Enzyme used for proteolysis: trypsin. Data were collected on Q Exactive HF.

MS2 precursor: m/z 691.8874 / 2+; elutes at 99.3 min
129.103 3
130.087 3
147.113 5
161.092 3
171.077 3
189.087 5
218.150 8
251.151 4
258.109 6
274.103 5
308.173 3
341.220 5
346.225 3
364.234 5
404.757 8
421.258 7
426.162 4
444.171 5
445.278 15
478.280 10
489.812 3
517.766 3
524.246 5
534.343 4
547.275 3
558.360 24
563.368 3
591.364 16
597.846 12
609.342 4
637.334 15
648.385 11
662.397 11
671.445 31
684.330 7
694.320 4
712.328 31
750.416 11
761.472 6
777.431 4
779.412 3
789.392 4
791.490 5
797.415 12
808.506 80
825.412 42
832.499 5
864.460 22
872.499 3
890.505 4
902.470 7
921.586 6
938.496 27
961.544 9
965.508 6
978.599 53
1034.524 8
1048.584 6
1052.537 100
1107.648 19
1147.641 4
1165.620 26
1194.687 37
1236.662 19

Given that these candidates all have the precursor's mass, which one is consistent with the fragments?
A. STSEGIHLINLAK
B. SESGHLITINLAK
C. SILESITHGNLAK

Candidate A.

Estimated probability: 0.99
Peak annotations:
147.113 y1
218.150 y2
445.278 y4
558.360 y5
671.445 y6
808.506 y7
404.757 y7++
921.586 y8
489.812 y9++
1107.648 y10
1194.687 y11
597.846 y11++
189.087 b2
712.328 b7
825.412 b8
938.496 b9
1052.537 b10
1165.620 b11
1236.662 b12
129.103 y1-H2O
130.087 y1-NH3
171.077 b2-H2O
258.109 b3-H2O
444.171 b5-H2O
694.320 b7-H2O
1034.524 b10-H2O
517.766 b10-H2O++
161.092 a2
684.330 a7
797.415 a8
251.151 IH internal
274.103 SEG internal
308.173 GIH internal
341.220 LIN internal
364.234 IHL internal
421.258 GIHL internal
478.280 HLIN internal